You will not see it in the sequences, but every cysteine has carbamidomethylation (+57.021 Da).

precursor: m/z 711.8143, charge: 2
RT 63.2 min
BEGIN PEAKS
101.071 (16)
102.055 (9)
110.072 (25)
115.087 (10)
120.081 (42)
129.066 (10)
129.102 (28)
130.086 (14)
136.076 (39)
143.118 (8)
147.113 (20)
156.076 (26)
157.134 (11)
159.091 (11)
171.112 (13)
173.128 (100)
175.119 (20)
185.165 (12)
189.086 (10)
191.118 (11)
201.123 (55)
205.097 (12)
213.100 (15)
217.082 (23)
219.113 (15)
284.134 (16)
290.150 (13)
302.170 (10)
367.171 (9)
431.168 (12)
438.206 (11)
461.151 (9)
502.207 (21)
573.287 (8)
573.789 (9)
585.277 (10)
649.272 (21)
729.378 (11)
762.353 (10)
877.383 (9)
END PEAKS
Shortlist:
* SLTDEDLFAM(ox)AGH - 99%
Molecular formula: C60H91N15O23S | Calculated monoisotopic mass: 1421.6133 Da | Precursor mass error: +0.5 ppm | Source protein: Photosystem II cytochrome c550 (psbV, G9FI61) | Location: 132-144 | Organism: Phaeocystis antarctica | Neutral mass: 1421.614 Da | Termini: one end was not made by the enzyme | Order not shown by the fragments: S1-L2, D4-E5
Assigned peaks:
mz,ion
101.071,internal AG-CO
102.055,Imm-E
110.072,Imm-H
120.081,Imm-F
129.066,internal AG
156.076,y1
173.128,a2
189.086,internal TD-CO
191.118,internal FA-CO
201.123,b2
213.100,y2
217.082,internal TD
219.113,internal FA
284.134,y3
302.170,b3
367.171,y4-CH4SO
431.168,y4
438.206,y5-CH4SO
461.151,internal TDED
502.207,y5
585.277,y6-CH4SO
649.272,y6
762.353,y7
877.383,y8

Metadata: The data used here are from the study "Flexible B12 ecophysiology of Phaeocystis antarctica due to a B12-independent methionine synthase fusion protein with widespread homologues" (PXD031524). Sampled organism(s): Phaeocystis antarctica. The digesting enzyme was trypsin. The mass spectrometer used for acquisition was Q Exactive.